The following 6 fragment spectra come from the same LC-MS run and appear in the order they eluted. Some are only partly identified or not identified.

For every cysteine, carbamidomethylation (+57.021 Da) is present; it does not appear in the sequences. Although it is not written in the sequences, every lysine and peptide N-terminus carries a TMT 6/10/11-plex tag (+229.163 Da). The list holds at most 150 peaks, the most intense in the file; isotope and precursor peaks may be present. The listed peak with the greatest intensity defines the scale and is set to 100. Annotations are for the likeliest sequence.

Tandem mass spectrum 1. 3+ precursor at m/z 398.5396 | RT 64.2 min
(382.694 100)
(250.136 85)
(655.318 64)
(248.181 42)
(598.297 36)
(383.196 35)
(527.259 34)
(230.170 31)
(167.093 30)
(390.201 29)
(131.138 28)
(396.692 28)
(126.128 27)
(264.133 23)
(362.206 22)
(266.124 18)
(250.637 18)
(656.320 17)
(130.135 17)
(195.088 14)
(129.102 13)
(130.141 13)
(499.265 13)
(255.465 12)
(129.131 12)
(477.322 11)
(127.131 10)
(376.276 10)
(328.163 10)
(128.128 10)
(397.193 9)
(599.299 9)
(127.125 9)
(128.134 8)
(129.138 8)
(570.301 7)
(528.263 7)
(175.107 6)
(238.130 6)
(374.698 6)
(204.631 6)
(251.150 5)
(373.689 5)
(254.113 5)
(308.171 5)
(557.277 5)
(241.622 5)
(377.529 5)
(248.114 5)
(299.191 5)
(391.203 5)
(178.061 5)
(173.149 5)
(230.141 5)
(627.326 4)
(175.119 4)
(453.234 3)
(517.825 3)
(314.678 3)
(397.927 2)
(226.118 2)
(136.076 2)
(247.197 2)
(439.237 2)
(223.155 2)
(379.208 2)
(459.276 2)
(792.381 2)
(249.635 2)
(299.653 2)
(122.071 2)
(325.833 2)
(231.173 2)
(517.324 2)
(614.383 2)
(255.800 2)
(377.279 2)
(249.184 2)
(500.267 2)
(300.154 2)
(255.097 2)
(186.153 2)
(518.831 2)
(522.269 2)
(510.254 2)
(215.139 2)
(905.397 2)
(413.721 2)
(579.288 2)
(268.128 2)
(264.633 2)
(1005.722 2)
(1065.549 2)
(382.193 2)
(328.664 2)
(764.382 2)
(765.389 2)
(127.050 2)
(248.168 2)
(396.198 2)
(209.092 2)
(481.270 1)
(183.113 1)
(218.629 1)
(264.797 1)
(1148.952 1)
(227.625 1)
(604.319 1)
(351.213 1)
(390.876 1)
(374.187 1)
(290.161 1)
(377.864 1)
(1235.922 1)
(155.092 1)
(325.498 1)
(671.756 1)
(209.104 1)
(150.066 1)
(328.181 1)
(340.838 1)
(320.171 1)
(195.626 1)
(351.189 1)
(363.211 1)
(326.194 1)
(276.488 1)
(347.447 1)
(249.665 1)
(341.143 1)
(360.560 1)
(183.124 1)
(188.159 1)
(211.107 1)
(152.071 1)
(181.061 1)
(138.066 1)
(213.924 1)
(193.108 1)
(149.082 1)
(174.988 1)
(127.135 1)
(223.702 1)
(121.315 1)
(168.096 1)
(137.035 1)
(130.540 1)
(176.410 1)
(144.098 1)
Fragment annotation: tag reporter (126.128); tag reporter (127.125); tag reporter (127.131); tag reporter (127.135); tag reporter (128.128); tag reporter (128.134); tag reporter (129.131); tag reporter (129.138); tag reporter (130.135); tag reporter (130.141); tag reporter (131.138); y2 (175.107); whole tag (230.170); whole tag iso1 (231.173); b2²⁺ (264.133); b2²⁺ iso1 (264.633); int. HAG (266.124); b3²⁺ (299.653); int. GHL (308.171); b4²⁺ (328.163); b4²⁺ iso1 (328.664); a1 (362.206); a1 iso1 (363.211); int. AGHL (379.208); b1 (390.201); b1 iso1 (391.203); b5²⁺ (396.692); b5²⁺ iso1 (397.193); b6²⁺ (453.234); a2 (499.265); a2 iso1 (500.267); b7²⁺ (510.254); y5-NH3 (522.269); b2 (527.259); b2 iso1 (528.263); a3 (570.301); y6-NH3 (579.288); b3 (598.297); b3 iso1 (599.299); a4 (627.326); b4 (655.318); b4 iso1 (656.320); a5 (764.382); a5 iso1 (765.389); b5 (792.381)
Best candidate: CHAGHLNGV (confident)
Modifications: only the fixed ones
Formula: C47[13C]4H81N16[15N]O14S
Share of listed intensity explained: 49%
Measured neutral mass: 1192.597 Da
Stretches of unproven order: G8-V9

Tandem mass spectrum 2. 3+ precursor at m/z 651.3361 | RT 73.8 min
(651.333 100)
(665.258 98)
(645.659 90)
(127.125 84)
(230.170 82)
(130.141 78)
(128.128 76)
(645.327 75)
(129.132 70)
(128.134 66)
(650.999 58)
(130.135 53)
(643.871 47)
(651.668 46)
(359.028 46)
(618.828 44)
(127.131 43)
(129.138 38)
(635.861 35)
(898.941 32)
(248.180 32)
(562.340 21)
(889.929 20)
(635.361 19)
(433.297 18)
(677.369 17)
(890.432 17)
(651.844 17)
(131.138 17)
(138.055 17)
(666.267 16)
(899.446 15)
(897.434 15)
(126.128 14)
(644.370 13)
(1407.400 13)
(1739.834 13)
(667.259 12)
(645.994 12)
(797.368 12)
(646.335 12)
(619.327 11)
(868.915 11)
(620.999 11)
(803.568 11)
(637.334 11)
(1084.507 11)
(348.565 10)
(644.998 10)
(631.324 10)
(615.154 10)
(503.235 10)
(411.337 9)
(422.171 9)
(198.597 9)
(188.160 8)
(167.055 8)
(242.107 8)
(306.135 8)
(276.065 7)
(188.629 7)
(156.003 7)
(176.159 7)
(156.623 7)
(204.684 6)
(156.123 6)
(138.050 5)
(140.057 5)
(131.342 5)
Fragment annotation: tag reporter (126.128); tag reporter (127.125); tag reporter (127.131); tag reporter (128.128); tag reporter (128.134); tag reporter (129.132); tag reporter (129.138); tag reporter (130.135); tag reporter (130.141); tag reporter (131.138); whole tag (230.170); y2 (433.297); y3 (562.340); y9-NH3²⁺ (635.361); y9-NH3²⁺ iso1 (635.861); y9²⁺ (643.871); y9²⁺ iso1 (644.370); prec-H2O³⁺ (644.998); prec-NH3³⁺ (645.327); prec-NH3³⁺ iso1 (645.659); prec-NH3³⁺ iso2 (645.994); prec-NH3³⁺ iso3 (646.335); prec³⁺ (650.999); prec³⁺ iso1 (651.333); prec³⁺ iso2 (651.668); b3 (665.258); b3 iso1 (666.267); y4 (677.369)
Best candidate: CCDIPSRRDEGK with an M+1 precursor (possible)
Measured neutral mass: 1950.986 Da (M+1 peak)

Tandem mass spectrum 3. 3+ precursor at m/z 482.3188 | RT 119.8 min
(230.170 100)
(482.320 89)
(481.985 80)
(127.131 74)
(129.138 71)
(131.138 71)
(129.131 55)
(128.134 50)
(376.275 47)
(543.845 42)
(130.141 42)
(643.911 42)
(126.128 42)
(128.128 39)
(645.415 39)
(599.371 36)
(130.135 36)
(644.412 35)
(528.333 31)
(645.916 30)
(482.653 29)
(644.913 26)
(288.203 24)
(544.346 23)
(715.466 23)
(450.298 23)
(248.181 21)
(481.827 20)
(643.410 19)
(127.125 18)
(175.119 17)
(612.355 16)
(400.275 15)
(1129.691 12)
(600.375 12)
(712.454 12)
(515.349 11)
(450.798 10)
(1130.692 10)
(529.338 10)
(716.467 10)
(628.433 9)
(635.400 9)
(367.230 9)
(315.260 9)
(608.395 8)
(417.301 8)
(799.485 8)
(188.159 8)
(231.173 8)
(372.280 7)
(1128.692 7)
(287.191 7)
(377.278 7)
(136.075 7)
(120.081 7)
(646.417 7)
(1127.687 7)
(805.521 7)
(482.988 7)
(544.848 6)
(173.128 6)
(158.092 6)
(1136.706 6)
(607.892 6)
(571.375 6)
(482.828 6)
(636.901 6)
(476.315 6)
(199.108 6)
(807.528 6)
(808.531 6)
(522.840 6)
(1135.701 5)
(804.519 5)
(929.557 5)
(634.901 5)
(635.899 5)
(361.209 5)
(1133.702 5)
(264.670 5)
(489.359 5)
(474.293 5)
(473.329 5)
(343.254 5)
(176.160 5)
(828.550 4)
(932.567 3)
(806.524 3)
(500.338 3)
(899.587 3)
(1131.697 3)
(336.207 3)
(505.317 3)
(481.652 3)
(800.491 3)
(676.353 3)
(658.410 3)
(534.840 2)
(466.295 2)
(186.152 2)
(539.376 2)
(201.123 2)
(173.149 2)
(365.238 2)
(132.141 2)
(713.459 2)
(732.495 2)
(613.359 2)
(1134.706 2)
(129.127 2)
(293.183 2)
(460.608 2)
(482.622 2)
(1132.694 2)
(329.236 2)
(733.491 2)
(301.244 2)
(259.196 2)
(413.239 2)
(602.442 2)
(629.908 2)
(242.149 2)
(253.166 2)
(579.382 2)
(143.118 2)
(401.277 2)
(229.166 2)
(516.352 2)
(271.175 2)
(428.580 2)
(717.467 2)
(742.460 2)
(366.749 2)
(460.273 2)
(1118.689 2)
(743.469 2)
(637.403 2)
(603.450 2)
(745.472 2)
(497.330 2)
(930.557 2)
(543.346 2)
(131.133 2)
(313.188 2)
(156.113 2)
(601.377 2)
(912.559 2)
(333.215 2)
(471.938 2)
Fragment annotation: tag reporter (126.128); tag reporter (127.125); tag reporter (127.131); tag reporter (128.128); tag reporter (128.134); tag reporter (129.127); tag reporter (129.131); tag reporter (129.138); tag reporter (130.135); tag reporter (130.141); tag reporter (131.133); tag reporter (131.138); tag reporter iso1 (132.141); whole tag (230.170); whole tag iso1 (231.173); a1 (259.196); b1 (287.191); int. LQA (313.188); y4²⁺ (366.749); a2 (372.280); y1 (376.275); y1 iso1 (377.278); b2 (400.275); b2 iso1 (401.277); y6-NH3²⁺ (450.298); y6-NH3²⁺ iso1 (450.798); prec³⁺ (481.985); prec³⁺ iso1 (482.320); prec³⁺ iso2 (482.653); prec³⁺ iso3 (482.988); a3 (500.338); y2-NH3 (515.349); y2-NH3 iso1 (516.352); y7²⁺ (522.840); b3 (528.333); b3 iso1 (529.338); b8²⁺ (534.840); a4 (571.375); y8²⁺ (579.382); b4 (599.371); b4 iso1 (600.375); b4 iso2 (601.377); y3-NH3 (628.433); b5 (712.454); b5 iso1 (713.459); y4-NH3 (715.466); y4-NH3 iso1 (716.467); y4-NH3 iso2 (717.467); y4 (732.495); b6 (799.485); b6 iso1 (800.491); y5-NH3 (828.550); y6-NH3 (899.587)
Best candidate: GLQALSLRK with an M+1 precursor (confident)
Modifications: only the fixed ones
Formula: C59[13C]8H120N16[15N]2O16
Share of listed intensity explained: 62%
Measured neutral mass: 1443.935 Da (M+1 peak)
Stretches of unproven order: L7-R8

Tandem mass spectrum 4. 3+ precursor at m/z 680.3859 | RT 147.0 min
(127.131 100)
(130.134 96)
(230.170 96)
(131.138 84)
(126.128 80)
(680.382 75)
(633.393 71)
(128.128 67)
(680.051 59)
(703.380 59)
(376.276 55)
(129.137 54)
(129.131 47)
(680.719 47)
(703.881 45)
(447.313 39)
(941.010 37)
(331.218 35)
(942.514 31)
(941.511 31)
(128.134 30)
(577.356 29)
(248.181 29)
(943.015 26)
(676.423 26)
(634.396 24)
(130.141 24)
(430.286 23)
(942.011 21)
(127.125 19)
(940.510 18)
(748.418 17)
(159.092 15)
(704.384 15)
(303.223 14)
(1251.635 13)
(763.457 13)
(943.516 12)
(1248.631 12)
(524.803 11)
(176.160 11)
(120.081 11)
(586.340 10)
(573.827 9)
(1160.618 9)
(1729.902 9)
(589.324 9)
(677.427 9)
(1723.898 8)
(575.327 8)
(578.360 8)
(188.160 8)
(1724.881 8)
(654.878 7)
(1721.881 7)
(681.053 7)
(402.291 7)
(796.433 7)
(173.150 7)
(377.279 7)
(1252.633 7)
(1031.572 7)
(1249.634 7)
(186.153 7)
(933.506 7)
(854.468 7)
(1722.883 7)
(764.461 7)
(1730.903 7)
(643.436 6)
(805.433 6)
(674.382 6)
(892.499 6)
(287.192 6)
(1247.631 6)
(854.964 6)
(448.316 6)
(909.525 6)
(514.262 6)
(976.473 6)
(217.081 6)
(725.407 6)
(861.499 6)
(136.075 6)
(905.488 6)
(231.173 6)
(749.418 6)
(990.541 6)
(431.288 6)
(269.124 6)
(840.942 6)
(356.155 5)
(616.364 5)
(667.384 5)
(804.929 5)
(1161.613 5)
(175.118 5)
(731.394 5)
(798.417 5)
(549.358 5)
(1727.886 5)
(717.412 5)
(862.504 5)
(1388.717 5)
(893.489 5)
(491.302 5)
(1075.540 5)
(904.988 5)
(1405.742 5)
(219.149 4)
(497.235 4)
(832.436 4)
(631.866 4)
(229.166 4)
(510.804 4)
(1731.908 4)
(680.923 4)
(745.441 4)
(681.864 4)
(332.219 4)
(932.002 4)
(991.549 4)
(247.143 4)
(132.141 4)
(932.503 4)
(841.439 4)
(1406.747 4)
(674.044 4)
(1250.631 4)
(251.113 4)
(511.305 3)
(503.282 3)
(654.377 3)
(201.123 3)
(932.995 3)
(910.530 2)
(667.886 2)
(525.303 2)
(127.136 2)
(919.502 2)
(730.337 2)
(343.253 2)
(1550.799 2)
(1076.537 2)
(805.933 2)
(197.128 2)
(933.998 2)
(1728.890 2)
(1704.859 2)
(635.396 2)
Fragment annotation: immonium F (120.081); tag reporter (126.128); tag reporter (127.125); tag reporter (127.131); tag reporter (127.136); tag reporter (128.128); tag reporter (128.134); tag reporter (129.131); tag reporter (129.137); tag reporter (130.134); tag reporter (130.141); tag reporter (131.138); tag reporter iso1 (132.141); immonium W (159.092); int. SE (217.081); int. VF-CO (219.149); whole tag (230.170); whole tag iso1 (231.173); int. VF (247.143); a1 (303.223); b1 (331.218); b1 iso1 (332.219); y1 (376.276); y1 iso1 (377.279); a2 (402.291); b2 (430.286); b2 iso1 (431.288); y2 (447.313); y2 iso1 (448.316); int. RELD (514.262); b7²⁺ (524.803); b7²⁺ iso1 (525.303); a3 (549.358); y7²⁺ (573.827); b3 (577.356); b3 iso1 (578.360); b8²⁺ (589.324); y3-NH3 (616.364); y3 (633.393); y3 iso1 (634.396); y3 iso2 (635.396); prec-H2O³⁺ (674.044); prec-H2O³⁺ iso1 (674.382); b4 (676.423); b4 iso1 (677.427); prec³⁺ (680.051); prec³⁺ iso1 (680.382); prec³⁺ iso2 (680.719); prec³⁺ iso3 (681.053); b10²⁺ (703.380); b10²⁺ iso1 (703.881); b10²⁺ iso2 (704.384); y10²⁺ (731.394); b5-H2O (745.441); y4 (748.418); y4 iso1 (749.418); b5 (763.457); b5 iso1 (764.461); y11²⁺ (804.929); y11²⁺ iso1 (805.433); y11²⁺ iso2 (805.933); y12²⁺ (854.468); y12²⁺ iso1 (854.964); y5 (861.499); y5 iso1 (862.504); b6 (892.499); y6 (990.541); y6 iso1 (991.549); b7-NH3 (1031.572); b8-NH3 (1160.618); b8-NH3 iso1 (1161.613); b10-NH3 (1388.717); b10 (1405.742); b10 iso1 (1406.747)
Best candidate: TVFVSERELDWAK with an M+1 precursor (confident)
Modifications: only the fixed ones
Formula: C88[13C]8H150N20[15N]2O26
Share of listed intensity explained: 74%
Measured neutral mass: 2038.136 Da (M+1 peak)
Stretches of unproven order: none

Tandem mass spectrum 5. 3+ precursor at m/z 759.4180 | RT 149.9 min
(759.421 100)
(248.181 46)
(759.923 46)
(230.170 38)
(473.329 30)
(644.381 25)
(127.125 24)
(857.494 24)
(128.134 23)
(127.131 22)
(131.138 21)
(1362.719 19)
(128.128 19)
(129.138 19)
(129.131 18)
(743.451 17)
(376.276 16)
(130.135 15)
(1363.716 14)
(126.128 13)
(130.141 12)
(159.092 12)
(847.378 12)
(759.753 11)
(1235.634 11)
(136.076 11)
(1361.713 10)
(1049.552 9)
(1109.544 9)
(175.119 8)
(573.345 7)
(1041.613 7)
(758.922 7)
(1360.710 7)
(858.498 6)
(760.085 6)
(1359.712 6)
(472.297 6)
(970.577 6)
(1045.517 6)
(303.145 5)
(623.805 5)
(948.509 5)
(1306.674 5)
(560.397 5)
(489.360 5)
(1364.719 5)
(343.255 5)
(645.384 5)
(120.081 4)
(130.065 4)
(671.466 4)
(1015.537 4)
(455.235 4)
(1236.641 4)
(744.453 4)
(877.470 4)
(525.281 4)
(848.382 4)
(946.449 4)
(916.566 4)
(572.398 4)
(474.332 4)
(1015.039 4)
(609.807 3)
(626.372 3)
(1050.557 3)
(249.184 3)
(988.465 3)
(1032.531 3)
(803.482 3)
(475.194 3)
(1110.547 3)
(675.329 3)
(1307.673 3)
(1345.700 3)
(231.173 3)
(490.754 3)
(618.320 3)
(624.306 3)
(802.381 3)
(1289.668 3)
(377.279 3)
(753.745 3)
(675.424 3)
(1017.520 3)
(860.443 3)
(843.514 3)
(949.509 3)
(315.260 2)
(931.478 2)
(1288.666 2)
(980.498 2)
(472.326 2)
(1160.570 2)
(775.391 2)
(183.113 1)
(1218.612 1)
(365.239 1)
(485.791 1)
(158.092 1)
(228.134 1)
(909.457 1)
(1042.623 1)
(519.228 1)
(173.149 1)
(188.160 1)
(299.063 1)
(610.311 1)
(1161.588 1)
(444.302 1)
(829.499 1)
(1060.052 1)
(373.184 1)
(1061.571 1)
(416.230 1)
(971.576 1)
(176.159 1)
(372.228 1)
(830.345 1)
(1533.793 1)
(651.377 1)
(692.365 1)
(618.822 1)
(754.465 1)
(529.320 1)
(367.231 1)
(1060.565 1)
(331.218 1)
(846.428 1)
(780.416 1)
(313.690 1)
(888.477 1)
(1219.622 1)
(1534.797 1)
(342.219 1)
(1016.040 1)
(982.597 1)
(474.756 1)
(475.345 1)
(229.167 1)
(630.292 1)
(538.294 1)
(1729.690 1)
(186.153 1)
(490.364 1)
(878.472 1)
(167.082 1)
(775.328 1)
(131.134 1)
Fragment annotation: tag reporter (126.128); tag reporter (127.125); tag reporter (127.131); tag reporter (128.128); tag reporter (128.134); tag reporter (129.131); tag reporter (129.138); tag reporter (130.135); tag reporter (130.141); tag reporter (131.134); tag reporter (131.138); whole tag (230.170); whole tag iso1 (231.173); b1 (367.231); y1 (376.276); y1 iso1 (377.279); b6²⁺ (455.235); y2 (489.360); y2 iso1 (490.364); b7²⁺ (490.754); b3 (538.294); y3 (560.397); b9²⁺ (623.805); b9²⁺ iso1 (624.306); b4 (651.377); y4 (675.424); b5 (780.416); y5 (803.482); b6 (909.457); y6 (916.566); b7 (980.498); b8 (1109.544); b8 iso1 (1110.547)
Best candidate: HGNLEEAEHLLQDAIK with an M+1 precursor (probable)
Modifications: only the fixed ones
Formula: C94[13C]8H165N25[15N]2O31
Share of listed intensity explained: 31%
Measured neutral mass: 2275.232 Da (M+1 peak)
Stretches of unproven order: G2-N3

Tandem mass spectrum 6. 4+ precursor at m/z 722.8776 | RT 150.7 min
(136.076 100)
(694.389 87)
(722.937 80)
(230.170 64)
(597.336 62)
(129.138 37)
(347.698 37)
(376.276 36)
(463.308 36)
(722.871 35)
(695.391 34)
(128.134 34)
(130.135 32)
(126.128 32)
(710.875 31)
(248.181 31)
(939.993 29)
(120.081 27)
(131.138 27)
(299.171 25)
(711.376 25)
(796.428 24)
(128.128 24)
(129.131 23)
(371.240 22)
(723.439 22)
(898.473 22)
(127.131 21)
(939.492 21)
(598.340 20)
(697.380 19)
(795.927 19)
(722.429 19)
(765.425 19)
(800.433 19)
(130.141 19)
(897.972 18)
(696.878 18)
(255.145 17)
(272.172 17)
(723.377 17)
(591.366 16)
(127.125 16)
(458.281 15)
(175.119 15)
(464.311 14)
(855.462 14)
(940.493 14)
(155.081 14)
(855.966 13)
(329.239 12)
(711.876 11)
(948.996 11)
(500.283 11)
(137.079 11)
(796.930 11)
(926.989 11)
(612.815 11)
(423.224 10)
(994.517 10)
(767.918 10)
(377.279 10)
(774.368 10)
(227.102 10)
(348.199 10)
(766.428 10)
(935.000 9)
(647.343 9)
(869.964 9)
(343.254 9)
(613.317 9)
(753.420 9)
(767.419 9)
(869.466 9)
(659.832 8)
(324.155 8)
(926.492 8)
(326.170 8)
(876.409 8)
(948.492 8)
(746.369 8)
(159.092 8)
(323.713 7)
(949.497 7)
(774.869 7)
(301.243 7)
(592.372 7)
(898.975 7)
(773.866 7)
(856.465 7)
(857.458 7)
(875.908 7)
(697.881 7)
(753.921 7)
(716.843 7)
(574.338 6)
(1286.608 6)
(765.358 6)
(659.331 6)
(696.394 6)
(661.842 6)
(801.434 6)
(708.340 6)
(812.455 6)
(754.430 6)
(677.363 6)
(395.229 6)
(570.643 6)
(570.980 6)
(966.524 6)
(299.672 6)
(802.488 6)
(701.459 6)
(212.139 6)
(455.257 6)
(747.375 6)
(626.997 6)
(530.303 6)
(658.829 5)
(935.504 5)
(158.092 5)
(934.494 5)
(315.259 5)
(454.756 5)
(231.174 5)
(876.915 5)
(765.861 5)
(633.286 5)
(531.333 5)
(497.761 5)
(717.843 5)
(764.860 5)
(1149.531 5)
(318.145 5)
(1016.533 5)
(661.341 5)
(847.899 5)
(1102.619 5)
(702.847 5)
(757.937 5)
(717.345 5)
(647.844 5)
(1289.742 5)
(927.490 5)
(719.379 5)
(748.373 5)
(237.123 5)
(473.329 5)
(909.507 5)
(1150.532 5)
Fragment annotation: immonium F (120.081); tag reporter (126.128); tag reporter (127.125); tag reporter (127.131); tag reporter (128.128); tag reporter (128.134); tag reporter (129.131); tag reporter (129.138); tag reporter (130.135); tag reporter (130.141); tag reporter (131.138); immonium Y (136.076); immonium Y iso1 (137.079); y1-NH3 (158.092); y1 (175.119); whole tag (230.170); whole tag iso1 (231.174); y2-NH3 (255.145); y2 (272.172); y5²⁺ (299.171); y5²⁺ iso1 (299.672); a1 (301.243); int. PPE (324.155); int. PEV (326.170); b1 (329.239); y6²⁺ (347.698); y6²⁺ iso1 (348.199); y3 (371.240); int. PPEV (423.224); b2 (458.281); b7²⁺ (497.761); y4 (500.283); y5 (597.336); y5 iso1 (598.340); y6-NH3 (677.363); y6 (694.389); y6 iso1 (695.391); y6 iso2 (696.394); y7 (765.425); y7 iso1 (766.428); b5 (800.433); b5 iso1 (801.434); b6 (857.458); a7 (966.524); b7 (994.517)
Best candidate: VELNDGHFM(ox)PVLGFGTYAPPEVPR with an M+1 precursor (likely) or VELNDGHFMP(ox)VLGFGTYAPPEVPR with an M+1 precursor (unlikely)
The doubt is over which residue is modified.
Measured neutral mass: 2887.481 Da (M+1 peak)

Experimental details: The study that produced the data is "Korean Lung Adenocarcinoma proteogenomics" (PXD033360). The specimen is from Homo sapiens. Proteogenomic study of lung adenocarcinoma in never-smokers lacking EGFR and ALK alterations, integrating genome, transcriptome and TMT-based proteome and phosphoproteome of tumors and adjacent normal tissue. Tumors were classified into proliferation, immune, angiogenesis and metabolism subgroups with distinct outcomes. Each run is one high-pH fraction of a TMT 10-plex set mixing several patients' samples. Enzymatic digestion was performed using trypsin. Data were collected with HCD fragmentation on Q Exactive.